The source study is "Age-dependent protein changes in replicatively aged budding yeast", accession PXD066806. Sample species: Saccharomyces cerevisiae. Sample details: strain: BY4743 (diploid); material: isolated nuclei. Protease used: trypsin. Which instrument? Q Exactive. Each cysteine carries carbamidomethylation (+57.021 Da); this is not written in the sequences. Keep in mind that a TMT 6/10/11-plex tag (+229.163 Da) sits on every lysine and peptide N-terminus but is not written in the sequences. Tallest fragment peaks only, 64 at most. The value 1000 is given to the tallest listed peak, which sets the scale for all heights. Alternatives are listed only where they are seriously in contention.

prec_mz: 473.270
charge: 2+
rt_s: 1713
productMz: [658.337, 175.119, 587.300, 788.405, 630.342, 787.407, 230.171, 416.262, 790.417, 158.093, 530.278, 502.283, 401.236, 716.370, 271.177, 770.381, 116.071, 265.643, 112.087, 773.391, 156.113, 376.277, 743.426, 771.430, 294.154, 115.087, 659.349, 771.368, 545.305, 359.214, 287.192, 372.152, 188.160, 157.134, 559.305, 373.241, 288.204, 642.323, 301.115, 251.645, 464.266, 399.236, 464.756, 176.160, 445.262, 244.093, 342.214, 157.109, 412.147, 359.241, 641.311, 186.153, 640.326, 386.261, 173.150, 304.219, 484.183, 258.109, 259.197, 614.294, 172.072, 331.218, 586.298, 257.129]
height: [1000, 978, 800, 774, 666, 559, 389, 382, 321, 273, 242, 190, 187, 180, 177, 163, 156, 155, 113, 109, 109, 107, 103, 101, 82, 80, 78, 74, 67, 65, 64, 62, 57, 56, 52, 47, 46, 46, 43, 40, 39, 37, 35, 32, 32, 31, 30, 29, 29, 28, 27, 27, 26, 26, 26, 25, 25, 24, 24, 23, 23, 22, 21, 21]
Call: GNEGAIR
Conf.: 99%
Other candidates: n/a
Modifications: only the fixed ones; Chemical formula: C36[13C]4H69N12[15N]O13; Monoisotopic mass: 944.5242 Da; Bonds covered: 6 of 6; Protein: Suppressor protein STM1 (STM1, P39015); Residues: 56-62; Taxon: Saccharomyces cerevisiae; Neutral mass: 944.525 Da
Labelled peaks: 112.087 is Imm-R-NH3, 157.109 is y1-H2O, 158.093 is y1-NH3, 175.119 is y1, 230.171 is tag ion, 244.093 is int(NE), 258.109 is int(EGA), 259.197 is a1, 271.177 is y2-NH3, 287.192 is b1, 288.204 is y2, 301.115 is int(NEG), 342.214 is y3-NH3, 359.241 is y3, 372.152 is int(NEGA), 373.241 is a2, 399.236 is y4-NH3, 401.236 is b2, 416.262 is y4, 464.266 is prec-H2O(2+), 464.756 is prec-NH3(2+), 502.283 is a3, 530.278 is b3, 545.305 is y5, 559.305 is a4, 587.300 is b4, 630.342 is a5, 640.326 is b5-H2O, 641.311 is b5-NH3, 642.323 is y6-NH3, 658.337 is b5, 659.349 is y6